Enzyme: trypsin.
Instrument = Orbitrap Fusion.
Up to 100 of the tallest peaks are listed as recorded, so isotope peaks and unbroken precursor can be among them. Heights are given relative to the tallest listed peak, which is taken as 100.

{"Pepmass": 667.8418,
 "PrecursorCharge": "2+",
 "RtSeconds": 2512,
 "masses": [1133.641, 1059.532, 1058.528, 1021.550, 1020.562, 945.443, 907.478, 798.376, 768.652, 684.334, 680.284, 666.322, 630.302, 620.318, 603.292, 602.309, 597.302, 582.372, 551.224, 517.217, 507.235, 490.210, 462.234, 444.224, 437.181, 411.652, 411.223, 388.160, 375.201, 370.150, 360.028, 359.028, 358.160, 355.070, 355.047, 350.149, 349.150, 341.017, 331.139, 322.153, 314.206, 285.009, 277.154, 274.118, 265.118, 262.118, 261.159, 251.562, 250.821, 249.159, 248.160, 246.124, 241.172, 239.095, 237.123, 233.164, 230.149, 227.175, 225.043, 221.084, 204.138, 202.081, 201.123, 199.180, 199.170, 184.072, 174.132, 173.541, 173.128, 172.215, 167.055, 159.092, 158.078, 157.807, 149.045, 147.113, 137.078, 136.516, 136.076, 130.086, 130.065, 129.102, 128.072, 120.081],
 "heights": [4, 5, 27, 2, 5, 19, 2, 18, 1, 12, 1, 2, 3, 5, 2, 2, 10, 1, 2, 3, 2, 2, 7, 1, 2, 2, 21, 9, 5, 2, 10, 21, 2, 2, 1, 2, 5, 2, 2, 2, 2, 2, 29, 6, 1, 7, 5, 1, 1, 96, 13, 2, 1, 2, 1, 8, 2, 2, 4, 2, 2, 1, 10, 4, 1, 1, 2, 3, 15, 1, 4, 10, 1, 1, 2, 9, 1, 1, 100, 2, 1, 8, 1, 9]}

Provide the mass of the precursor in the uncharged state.
1333.669 Da, from (m/z − 1.00728) × 2.

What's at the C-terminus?
K = lysine.

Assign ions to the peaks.
imm(F) 120.081, y(1)-18 129.102, y(1)-17 130.086, imm(Y) 136.076, imm(Y) iso1 137.078, y(1) 147.113, imm(W) 159.092, int. NS-18 184.072, int. IL-28 199.180, int. NS 202.081, int. IL 227.175, y(2)-18 230.149, int. LF-28 233.164, int. YT-28 237.123, int. SW-28 246.124, y(2) 248.160, a(2) 249.159, int. LF 261.159, int. FN 262.118, int. YT 265.118, int. SW 274.118, b(2) 277.154, int. WY-28 322.153, int. FNS-18 331.139, int. FNS 349.150, int. WY 350.149, int. NSW-18 370.150, int. LFN 375.201, int. NSW 388.160, y(3) 411.223, int. SWY 437.181, int. LFNS 462.234, int. NSWY 551.224, y(4) 597.302, y(5) 684.334, y(6) 798.376, y(7) 945.443, y(8) 1058.528, y(8) iso1 1059.532

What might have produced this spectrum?
#1 YILFNSWYTK (confidence 0.99)

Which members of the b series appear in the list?
b2.

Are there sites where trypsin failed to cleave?
No missed sites.